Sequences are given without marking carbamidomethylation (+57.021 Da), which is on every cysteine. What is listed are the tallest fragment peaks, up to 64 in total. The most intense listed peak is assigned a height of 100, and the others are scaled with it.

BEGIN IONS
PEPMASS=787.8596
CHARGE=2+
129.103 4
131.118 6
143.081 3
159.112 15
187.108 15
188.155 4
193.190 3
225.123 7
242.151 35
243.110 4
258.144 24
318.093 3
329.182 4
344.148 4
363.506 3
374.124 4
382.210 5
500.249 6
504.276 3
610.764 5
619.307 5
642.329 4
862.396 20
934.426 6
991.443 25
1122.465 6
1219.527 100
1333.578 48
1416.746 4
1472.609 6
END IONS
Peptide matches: {"LQNPMEQDDEVTR": "confident"}
Chemical formula: C63H103N19O26S
Calculated mass: 1573.7042 Da
Precursor mass error: +0.3 ppm
Intensity explained: 67%
Bond coverage: 7 of 12
Species: Trichoplusia ni
Marked peaks:
y4	504.28
y5 +D	619.31
y7 +QD	862.40
y8 +E	991.44
y9 +M	1122.47
y10 +P	1219.53
y11 +N	1333.58
b2 +LQ	242.15
b2-NH3	225.12
internal-QN	243.11
internal-DEV	344.15

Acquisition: Species listed for the study: Spodoptera frugiperda and Trichoplusia ni. Sample conditions: strain: High Five; material: cells; extract: tryptic peptides, high pH reversed-phase prefractionated; method: MaxQuant Andromeda peak list, HCD FTMS. For digestion, trypsin was used. Charge deconvolution was applied to those fragments whose charge was readable.